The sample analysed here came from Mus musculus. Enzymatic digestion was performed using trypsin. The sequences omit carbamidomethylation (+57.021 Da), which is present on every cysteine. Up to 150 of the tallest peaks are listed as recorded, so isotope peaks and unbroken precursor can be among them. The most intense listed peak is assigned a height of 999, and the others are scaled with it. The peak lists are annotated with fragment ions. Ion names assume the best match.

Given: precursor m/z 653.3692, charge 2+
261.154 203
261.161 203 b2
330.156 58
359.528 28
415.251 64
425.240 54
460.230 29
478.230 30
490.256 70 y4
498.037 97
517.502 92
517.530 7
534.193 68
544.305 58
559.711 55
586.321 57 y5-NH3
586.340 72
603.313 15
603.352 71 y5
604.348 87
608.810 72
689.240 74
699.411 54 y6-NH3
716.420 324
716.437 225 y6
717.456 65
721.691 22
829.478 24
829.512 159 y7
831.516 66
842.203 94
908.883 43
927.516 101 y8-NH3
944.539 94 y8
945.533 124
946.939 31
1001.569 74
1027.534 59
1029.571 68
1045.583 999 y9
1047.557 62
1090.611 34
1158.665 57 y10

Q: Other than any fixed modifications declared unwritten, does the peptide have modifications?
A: Modifications to report: none.

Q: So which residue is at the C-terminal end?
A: Arginine (R).

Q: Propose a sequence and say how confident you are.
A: FLTDIILDSIR, confident

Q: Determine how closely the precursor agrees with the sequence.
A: Theoretical m/z 653.3743; mass error -7.8 ppm.